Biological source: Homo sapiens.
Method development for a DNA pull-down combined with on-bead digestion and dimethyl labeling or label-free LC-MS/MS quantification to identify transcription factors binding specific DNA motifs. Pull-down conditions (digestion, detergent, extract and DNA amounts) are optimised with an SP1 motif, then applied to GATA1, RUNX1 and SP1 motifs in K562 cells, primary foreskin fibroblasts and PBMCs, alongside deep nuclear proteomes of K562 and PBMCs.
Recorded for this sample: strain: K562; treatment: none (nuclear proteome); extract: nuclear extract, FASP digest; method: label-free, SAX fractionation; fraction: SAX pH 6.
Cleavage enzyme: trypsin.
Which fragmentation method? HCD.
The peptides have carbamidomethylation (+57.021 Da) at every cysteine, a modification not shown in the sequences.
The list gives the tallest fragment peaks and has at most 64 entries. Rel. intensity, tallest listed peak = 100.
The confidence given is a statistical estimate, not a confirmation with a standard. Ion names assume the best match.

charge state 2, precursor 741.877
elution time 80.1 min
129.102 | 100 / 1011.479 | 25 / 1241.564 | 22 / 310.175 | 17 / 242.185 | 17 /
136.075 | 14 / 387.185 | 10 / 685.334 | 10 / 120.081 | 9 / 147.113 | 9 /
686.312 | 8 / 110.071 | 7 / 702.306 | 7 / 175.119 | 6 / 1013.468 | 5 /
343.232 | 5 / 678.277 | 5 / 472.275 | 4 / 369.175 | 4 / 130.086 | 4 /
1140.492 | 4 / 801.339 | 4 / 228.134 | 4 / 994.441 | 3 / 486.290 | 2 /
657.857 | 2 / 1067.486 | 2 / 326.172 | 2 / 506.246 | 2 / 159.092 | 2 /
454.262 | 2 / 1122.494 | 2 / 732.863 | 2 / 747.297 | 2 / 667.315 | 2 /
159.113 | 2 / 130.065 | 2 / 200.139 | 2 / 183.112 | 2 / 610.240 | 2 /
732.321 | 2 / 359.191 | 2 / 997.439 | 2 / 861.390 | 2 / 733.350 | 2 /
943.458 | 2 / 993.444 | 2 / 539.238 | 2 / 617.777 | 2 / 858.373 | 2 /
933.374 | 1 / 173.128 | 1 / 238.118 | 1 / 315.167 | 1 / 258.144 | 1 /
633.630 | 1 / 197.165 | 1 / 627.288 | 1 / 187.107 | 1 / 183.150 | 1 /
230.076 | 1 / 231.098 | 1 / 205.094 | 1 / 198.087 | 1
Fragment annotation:
immonium F	120.08
y1-H2O	129.10
y1-NH3	130.09
immonium Y	136.08
y1	147.11
int(ND)	230.08
int(TE)	231.10
b2	242.19
y2	310.18
int(PLD)	326.17
b3	343.23
int(KTE)	359.19
b4-H2O	454.26
b4	472.28
y8++	506.25
y4	539.24
y11++	685.33
y5	686.31
int(PLDFND)	702.31
p-H2O++	732.86
y6	801.34
y8-NH3	994.44
y8	1011.48
y10	1241.56
Candidate sequences:
1) IKTEPLDFNDYK, confident
Formula: C68H103N15O22; Monoisotopic mass: 1481.7402 Da; Matched intensity: 73%; Bonds covered: 9 of 11; Protein: Zinc finger E-box-binding homeobox 2 (ZEB2, O60315); Location: 390-401; Residues the ladder does not order: P5-L6, N9-D10